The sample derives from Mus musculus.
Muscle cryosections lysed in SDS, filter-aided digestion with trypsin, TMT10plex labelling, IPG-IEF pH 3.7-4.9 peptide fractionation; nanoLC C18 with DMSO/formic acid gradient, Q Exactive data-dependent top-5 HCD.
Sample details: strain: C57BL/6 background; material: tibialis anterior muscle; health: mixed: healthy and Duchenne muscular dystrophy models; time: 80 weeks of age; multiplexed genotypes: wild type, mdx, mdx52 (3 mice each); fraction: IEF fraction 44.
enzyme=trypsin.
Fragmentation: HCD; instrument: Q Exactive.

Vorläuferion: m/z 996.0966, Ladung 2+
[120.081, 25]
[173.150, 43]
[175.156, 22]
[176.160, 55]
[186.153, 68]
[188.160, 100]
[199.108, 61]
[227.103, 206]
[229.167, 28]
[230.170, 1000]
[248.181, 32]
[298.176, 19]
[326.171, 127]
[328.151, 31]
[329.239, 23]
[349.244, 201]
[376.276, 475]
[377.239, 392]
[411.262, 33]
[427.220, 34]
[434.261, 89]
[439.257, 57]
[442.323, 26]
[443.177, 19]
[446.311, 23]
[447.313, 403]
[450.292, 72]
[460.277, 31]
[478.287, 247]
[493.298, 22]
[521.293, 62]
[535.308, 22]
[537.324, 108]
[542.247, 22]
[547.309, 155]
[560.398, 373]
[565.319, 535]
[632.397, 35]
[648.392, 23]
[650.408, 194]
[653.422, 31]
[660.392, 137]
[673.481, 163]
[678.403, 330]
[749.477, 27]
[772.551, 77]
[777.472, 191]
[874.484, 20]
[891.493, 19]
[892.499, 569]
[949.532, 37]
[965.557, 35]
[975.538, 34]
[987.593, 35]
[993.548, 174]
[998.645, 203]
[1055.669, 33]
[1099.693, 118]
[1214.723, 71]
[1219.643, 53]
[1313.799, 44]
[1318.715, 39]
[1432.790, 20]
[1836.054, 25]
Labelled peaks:
y1: 376.276
y2: 447.313
y3: 560.398
y4: 673.481
y5: 772.551
y7: 998.645
y8: 1099.693
y9: 1214.723
y10: 1313.799
b1: 377.239
b2: 478.287
b3: 565.319
b4: 678.403
b5: 777.472
b6: 892.499
b7: 993.548
b9: 1219.643
b10: 1318.715
y10-H2O^2+: 648.392
b2-H2O: 460.277
b3-H2O: 547.309
b4-H2O: 660.392
b6-H2O: 874.484
b7-H2O: 975.538
a1: 349.244
a2: 450.292
a3: 537.324
a4: 650.408
a5: 749.477
a7: 965.557
internal TP: 199.108
internal PE: 227.103
internal PEV: 326.171
internal TPE: 328.151
internal TPEV: 427.220
internal PEVI: 439.257
internal DTPE: 443.177
immonium F: 120.081
whole tag: 230.170
Shortlist:
  (tmt)-FTSIVDTPEVILAK(tmt), 0.99
PTMs: a TMT 6/10/11-plex tag on the N-terminus and a TMT 6/10/11-plex tag on K14
Formula: C87[13C]8H157N17[15N]2O26
Explained intensity: 88%
Bond coverage: 12 of 13
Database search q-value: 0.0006
From protein: Nebulin (Neb, A0A571BF58)
Location: 4395-4408
Order taken from the database: P8-E9